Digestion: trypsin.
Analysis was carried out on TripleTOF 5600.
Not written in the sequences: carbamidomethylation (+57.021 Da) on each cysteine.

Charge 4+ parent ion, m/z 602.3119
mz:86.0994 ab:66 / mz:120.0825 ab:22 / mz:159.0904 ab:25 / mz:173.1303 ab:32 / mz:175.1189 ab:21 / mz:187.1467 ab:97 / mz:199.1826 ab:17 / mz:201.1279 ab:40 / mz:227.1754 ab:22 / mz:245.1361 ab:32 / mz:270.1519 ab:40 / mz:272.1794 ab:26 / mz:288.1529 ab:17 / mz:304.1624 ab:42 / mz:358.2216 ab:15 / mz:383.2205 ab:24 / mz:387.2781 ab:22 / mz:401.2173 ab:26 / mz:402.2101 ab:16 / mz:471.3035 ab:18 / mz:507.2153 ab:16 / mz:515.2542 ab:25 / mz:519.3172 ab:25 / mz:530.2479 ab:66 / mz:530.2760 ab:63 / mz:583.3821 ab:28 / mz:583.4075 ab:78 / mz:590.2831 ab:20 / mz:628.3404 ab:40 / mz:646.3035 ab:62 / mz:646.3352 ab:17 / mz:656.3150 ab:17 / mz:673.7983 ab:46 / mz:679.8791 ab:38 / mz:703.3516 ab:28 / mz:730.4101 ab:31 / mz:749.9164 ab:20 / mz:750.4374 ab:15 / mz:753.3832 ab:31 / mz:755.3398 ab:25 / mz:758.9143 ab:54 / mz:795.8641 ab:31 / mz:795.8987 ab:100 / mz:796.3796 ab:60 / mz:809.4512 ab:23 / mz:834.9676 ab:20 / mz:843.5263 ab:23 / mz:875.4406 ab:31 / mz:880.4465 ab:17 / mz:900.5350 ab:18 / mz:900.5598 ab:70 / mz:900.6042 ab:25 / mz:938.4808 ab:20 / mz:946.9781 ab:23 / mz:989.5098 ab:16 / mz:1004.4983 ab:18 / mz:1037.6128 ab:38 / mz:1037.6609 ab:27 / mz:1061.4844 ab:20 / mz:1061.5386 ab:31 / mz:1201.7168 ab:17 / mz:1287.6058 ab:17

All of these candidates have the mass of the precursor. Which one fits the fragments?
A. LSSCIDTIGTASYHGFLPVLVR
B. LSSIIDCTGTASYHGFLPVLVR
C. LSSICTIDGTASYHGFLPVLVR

B, that is, LSSIIDCTGTASYHGFLPVLVR.

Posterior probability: 90%
Peak labels:
  120.0825 F immonium
  173.1303 a2
  175.1189 y1
  288.1529 b3
  387.2781 y3
  519.3172 y9++
  583.3821 y5
  679.8791 y12++
  730.4101 y13++
  749.9164 y14-H2O++
  758.9143 y14++
  809.4512 y15++
  880.4465 y16-H2O++
  900.5598 y8
  946.9781 y17++
  1037.6128 y9